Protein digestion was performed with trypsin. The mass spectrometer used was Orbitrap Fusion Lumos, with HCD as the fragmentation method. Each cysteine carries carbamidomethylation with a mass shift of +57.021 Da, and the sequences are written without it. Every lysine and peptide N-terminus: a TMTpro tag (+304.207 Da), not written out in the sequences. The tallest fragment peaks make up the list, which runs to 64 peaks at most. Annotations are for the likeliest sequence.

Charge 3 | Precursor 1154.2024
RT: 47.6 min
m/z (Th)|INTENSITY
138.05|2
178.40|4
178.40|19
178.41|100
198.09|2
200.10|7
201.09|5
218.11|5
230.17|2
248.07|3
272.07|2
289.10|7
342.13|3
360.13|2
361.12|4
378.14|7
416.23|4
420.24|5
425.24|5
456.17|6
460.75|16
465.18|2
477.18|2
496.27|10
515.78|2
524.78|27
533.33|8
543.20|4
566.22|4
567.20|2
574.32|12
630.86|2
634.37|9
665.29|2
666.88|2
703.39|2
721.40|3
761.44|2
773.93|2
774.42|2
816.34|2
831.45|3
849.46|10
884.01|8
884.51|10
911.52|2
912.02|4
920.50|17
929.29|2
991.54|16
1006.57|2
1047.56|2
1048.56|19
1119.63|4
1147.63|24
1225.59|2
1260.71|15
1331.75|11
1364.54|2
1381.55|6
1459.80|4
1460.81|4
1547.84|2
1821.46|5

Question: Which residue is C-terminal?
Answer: That is alanine (A).

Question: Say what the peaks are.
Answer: y2-H2O (200.10), y2-NH3 (201.09), y2 (218.11), EPD internal (342.13), y3-H2O (360.13), y3-NH3 (361.12), y3 (378.14), b1 (420.24), PDEN internal (456.17), y4 (465.18), TSCQ internal (477.18), b2 (533.33), PDENS internal (543.20), y5 (566.22), b3 (634.37), y6 (665.29), b4-H2O (703.39), b4 (721.40), b5-H2O (831.45), b5 (849.46), b6 (920.50), b7 (991.54), b8 (1048.56), a9 (1119.63), b9 (1147.63), b10 (1260.71), b11 (1331.75), y13 (1381.55), b12 (1459.80), b12 isotope (1460.81)

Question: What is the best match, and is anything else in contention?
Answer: DITSQAAGVLAQSSTSEEPDENSSSVTSCQA (99%)